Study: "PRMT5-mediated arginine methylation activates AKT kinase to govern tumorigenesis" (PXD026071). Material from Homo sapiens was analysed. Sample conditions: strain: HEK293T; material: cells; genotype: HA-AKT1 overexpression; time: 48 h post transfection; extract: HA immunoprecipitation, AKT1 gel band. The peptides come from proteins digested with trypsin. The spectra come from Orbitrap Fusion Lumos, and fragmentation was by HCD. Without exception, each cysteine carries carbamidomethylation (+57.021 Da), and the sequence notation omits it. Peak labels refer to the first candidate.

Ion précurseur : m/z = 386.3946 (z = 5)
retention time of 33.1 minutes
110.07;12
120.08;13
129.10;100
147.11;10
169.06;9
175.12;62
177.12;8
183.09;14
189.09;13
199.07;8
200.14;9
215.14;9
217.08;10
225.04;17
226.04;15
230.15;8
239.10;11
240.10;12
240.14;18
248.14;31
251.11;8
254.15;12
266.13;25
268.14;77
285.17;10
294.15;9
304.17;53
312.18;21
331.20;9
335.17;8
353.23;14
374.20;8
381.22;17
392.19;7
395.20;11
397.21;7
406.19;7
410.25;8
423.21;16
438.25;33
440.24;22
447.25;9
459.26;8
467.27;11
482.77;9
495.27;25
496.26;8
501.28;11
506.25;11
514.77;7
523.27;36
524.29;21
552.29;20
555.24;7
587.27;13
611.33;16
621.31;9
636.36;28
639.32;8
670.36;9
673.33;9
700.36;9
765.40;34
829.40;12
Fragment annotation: 175.12: y1+ | 312.18: y2+ | 440.24: y3+ | 587.27: y4+ | 700.36: y5+ | 829.40: y6+ | 514.77: y8++ | 285.17: b2+ | 423.21: y3-NH3+ | 523.27: y4-CH4SO+ | 636.36: y5-CH4SO+ | 765.40: y6-CH4SO+ | 482.77: y8-CH4SO++ | 268.14: b2-NH3+ | 381.22: b3-NH3+ | 438.25: b4-NH3+ | 495.27: b5-NH3+ | 248.14: b5-NH3++ | 552.29: b6-NH3+ | 639.32: b7-NH3+ | 110.07: immonium H
Ranking:
#1 QRLGGGSEDAKEIM[+15.9949]QHR 0.99
Monoisotopic mass: 1926.9330 Da
Precursor error: +1.9 ppm
Intensity explained: 46%
Bond coverage: 8 of 16
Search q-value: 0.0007
Protein: RAC-alpha serine/threonine-protein kinase (AKT1, P31749)
Location: 390-406
Protein's organism: Homo sapiens
Neutral mass: 1926.937 Da